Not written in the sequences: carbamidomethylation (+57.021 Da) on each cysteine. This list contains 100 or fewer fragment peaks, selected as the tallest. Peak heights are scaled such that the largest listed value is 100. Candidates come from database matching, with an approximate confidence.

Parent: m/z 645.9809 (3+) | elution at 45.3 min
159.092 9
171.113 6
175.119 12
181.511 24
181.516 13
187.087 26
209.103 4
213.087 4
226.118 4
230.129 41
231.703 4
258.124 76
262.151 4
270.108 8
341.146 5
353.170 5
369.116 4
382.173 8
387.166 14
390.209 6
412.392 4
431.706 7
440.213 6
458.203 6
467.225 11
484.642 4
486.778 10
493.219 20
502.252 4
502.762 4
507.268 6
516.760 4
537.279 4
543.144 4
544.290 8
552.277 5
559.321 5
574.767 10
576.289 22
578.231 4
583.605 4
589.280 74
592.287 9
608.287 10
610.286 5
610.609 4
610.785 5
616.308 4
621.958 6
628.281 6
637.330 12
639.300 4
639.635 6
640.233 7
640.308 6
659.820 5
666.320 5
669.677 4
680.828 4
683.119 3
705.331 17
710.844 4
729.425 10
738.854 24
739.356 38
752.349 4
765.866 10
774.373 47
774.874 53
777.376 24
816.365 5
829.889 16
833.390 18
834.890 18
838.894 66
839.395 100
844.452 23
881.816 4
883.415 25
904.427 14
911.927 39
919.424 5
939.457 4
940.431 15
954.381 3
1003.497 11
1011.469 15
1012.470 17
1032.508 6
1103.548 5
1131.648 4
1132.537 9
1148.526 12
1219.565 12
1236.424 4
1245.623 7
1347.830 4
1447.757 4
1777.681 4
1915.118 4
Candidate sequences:
- LGPDGGGHIEVAQEWQSR	almost certain
PTMs: none
Elemental formula: C83H126N26O28
Error: -1.4 ppm
Explained intensity: 30%
Bond coverage: 15 of 17
From protein: Uncharacterized protein (CHLRE_11g475600v5, A0A2K3D8B9)
Taxon: Chlamydomonas reinhardtii
Measured neutral mass: 1934.921 Da
Order not fixed by the main ion series: G6-H8
Interpreted peaks: {"W immonium": 159.092, "b(2)": 171.113, "y(1)": 175.119, "y(2)": 262.151, "int(GPD)": 270.108, "y(5)²⁺": 353.170, "y(3)": 390.209, "b(5)": 440.213, "b(10)²⁺": 467.225, "y(8)²⁺": 502.252, "b(11)²⁺": 516.760, "b(12)²⁺": 552.277, "y(4)": 576.289, "y(16)³⁺": 589.280, "y(17)³⁺": 608.287, "b(13)²⁺": 616.308, "precursor-NH3³⁺": 640.308, "b(14)²⁺": 680.828, "y(5)": 705.331, "y(14)²⁺": 777.376, "y(6)-NH3": 816.365, "y(6)": 833.390, "y(15)²⁺": 834.890, "y(16)²⁺": 883.415, "y(7)": 904.427, "y(17)²⁺": 911.927, "y(8)": 1003.497, "b(11)": 1032.508, "b(12)": 1103.548, "y(9)": 1132.537, "y(10)": 1245.623}
Probably co-isolated: AWEAGTVAHASNFVSACR (3+, m/z 645.30): b(2) 258.124, b(3) 387.166, b(4) 458.203, y(4) 493.219, y(5) 592.287, y(6) 739.356, y(8) 940.431, y(9) 1011.469, y(10) 1148.526, y(11) 1219.565

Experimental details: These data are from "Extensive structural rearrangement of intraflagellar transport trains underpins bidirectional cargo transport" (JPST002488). The material is from Chlamydomonas reinhardtii. Recorded for this sample: strain: CC-4422 (dhc1b-3, mt+); genotype: dhc1b-3 temperature-sensitive dynein-2 heavy chain mutant; material: cilia; treatment: 34 °C for 10 hours, in situ DSSO cross-linking; medium: Tris-acetate-phosphate (TAP); extract: DSSO cross-linked peptides, size exclusion chromatography fraction; fraction: SEC B12. Protease for the digest: trypsin. The instrument in this experiment was Orbitrap Eclipse.